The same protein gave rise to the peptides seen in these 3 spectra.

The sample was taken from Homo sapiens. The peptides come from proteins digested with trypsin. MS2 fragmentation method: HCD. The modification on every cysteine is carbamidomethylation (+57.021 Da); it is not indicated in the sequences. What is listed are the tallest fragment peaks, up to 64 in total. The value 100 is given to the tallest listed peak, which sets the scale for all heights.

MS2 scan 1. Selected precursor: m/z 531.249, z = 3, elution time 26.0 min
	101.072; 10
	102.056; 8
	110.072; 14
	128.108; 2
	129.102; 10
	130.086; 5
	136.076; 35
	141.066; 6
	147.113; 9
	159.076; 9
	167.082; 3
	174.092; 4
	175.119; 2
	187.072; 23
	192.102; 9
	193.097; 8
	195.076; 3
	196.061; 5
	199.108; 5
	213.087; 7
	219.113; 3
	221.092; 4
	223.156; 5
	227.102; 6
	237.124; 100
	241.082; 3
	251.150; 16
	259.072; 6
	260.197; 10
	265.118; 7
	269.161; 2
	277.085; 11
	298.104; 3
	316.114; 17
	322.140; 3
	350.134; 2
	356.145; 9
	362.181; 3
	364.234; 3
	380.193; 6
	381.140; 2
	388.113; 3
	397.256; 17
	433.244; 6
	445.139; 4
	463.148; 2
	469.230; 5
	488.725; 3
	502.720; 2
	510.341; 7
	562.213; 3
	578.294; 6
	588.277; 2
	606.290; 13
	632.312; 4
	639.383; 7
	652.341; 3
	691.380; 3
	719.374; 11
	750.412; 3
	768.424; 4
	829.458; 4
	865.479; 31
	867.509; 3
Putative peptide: TYGEEM(ox)PEEIHLK
Estimated probability: 0.99
Competing matches: -
Annotation: 102.06 Imm-E, 110.07 Imm-H, 129.10 y1-H2O, 130.09 y1-NH3, 136.08 Imm-Y, 147.11 y1, 159.08 int. GE-CO, 187.07 int. GE, 193.10 int. YG-CO, 199.11 int. PE-CO, 221.09 int. YG, 223.16 int. IH-CO, 227.10 int. PE, 237.12 a2, 251.15 int. IH, 260.20 y2, 265.12 b2, 277.09 int. EM(ox), 298.10 int. GEE-H2O, 316.11 int. GEE, 322.14 b3, 350.13 int. YGE, 356.15 int. PEE, 362.18 int. EIH-H2O, 364.23 int. IHL, 380.19 int. EIH, 397.26 y3, 433.24 y7++, 463.15 int. GEEM(ox), 469.23 int. PEEI, 510.34 y4, 562.21 b5-H2O, 606.29 int. PEEIH, 639.38 y5, 719.37 int. PEEIHL, 750.41 y6-H2O, 768.42 y6, 865.48 y7

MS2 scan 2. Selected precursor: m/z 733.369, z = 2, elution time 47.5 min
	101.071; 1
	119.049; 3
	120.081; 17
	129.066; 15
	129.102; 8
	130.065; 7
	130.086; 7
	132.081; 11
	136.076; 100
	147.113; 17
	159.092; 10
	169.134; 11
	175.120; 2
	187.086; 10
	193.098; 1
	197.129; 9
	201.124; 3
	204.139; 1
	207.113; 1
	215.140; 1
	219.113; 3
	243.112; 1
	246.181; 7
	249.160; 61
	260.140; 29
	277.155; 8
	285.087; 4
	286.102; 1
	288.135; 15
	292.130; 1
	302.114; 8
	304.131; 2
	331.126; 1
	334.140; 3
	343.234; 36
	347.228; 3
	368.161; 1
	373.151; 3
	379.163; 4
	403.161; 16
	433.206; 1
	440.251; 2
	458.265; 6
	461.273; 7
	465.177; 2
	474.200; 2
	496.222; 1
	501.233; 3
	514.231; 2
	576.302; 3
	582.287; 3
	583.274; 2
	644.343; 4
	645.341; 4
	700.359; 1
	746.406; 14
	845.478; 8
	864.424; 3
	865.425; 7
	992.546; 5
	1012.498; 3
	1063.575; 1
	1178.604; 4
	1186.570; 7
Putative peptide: TWDAFVGLDNTVK
Estimated probability: 0.99
Competing matches: -
Annotation: 120.08 Imm-F, 129.10 y1-H2O, 130.09 y1-NH3, 147.11 y1, 159.09 Imm-W, 246.18 y2, 260.14 a2, 288.14 b2, 331.13 int. DNT, 334.14 int. DAF, 347.23 y3, 373.15 int. WDA, 403.16 b3, 433.21 int. DAFV, 461.27 y4, 474.20 b4, 576.30 y5, 746.41 y7, 845.48 y8, 992.55 y9, 1063.58 y10, 1178.60 y11

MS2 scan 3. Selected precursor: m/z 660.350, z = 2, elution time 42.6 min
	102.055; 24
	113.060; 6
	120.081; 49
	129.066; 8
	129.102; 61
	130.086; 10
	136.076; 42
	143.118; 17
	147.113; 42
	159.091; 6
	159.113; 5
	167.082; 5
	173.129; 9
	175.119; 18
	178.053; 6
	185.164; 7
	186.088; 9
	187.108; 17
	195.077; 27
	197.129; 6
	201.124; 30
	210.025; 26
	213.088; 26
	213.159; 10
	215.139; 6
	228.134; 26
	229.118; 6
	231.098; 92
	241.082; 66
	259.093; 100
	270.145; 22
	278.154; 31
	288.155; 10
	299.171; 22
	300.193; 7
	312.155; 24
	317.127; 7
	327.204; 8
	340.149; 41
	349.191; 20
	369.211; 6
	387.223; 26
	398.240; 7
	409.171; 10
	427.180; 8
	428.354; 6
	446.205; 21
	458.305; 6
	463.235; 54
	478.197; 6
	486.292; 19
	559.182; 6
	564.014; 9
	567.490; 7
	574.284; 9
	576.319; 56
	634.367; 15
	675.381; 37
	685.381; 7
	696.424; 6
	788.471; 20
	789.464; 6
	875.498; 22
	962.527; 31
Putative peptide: EEVSSLVINAMK
Estimated probability: 0.99
Competing matches: -
Annotation: 102.06 a1, 129.10 y1-H2O, 130.09 y1-NH3, 147.11 y1, 159.11 int. VS-CO, 173.13 int. SL-CO, 185.16 int. LV-CO, 186.09 int. NA, 187.11 int. VS, 201.12 int. SL, 213.16 int. LV, 228.13 int. IN, 229.12 int. EV, 231.10 a2, 241.08 b2-H2O, 259.09 b2, 270.15 int. SSL-H2O, 278.15 y2, 288.16 int. SSL, 299.17 int. INA, 300.19 int. SLV, 317.13 int. NAM, 327.20 int. VIN, 340.15 b3-H2O, 349.19 y3, 387.22 int. VSSL, 398.24 int. VINA, 427.18 b4-H2O, 446.21 y4-NH3, 463.24 y4, 576.32 y5, 675.38 y6, 788.47 y7, 875.50 y8, 962.53 y9

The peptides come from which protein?
Dynein axonemal heavy chain 17 (DNAH17, Q9UFH2).